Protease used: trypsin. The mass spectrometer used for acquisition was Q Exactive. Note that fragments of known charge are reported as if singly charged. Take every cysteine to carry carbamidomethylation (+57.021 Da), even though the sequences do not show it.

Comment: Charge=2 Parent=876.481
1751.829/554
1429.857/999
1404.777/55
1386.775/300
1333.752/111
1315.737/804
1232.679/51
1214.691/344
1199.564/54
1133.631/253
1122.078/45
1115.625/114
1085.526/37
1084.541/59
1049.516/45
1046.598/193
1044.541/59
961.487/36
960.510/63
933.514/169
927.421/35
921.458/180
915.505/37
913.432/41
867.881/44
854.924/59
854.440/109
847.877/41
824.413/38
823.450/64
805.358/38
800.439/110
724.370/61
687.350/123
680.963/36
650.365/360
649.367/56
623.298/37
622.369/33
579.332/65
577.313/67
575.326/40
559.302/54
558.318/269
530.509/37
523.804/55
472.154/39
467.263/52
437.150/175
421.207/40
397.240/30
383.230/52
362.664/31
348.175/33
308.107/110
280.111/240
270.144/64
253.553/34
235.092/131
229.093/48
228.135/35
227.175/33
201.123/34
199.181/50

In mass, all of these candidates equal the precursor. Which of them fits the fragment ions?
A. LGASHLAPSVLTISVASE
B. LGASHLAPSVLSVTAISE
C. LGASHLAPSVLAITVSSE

It's B: LGASHLAPSVLSVTAISE. Matched ions (b and y): 7 for A, 12 for B and 7 for C.

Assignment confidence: near certain, 99%
Peak assignments: internal LS (201.123); y2 (235.092); y3 (348.175); b10(2+) (467.263); b11(2+) (523.804); b12-H2O(2+) (558.318); b6 (579.332); a7 (622.369); b7 (650.365); b10-H2O (915.505); b10 (933.514); b11 (1046.598); b12-H2O (1115.625); b12 (1133.631); b13-H2O (1214.691); b13 (1232.679); b14-H2O (1315.737); b14 (1333.752); b15-H2O (1386.775); b15 (1404.777)